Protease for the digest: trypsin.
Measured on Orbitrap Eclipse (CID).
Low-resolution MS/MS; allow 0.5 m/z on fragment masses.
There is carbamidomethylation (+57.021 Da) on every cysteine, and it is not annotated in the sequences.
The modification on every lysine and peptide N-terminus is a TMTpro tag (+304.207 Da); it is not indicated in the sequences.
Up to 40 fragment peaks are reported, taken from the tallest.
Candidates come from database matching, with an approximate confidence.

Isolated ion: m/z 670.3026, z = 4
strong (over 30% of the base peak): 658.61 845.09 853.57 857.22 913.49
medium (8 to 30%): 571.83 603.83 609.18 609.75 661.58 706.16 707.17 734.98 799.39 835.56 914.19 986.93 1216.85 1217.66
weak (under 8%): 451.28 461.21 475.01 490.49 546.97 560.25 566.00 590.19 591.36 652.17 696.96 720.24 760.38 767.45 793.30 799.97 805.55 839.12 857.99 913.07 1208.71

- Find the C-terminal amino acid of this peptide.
  Q (glutamine).

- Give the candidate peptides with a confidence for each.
  - AVHADFFNDFEDLFDDDDVQ (99%)

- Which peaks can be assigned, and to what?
  y5	591.36
y6 +D	706.16
y7 +F	853.57
b7++	546.97
b8++ +N	603.83
b9++ +D	661.58
b10++ +F	734.98
b11++ +E	799.39
b12++ +D	857.22
b13++ +L	913.49
b14++ +F	986.93
b18++	1216.85
y6 13C	707.17

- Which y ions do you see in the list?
  y5, y6 and y7.

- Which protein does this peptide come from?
  COP9 signalosome complex subunit 9 (Cops9, Q3U898), residues 38 to 57.

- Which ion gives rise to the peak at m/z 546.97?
  At m/z 546.97: b7++, corresponding to the first 7 residues (AVHADFF), charge 2+.

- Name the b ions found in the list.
  b7, b8, b9, b10, b11, b12, b13, b14 and b18.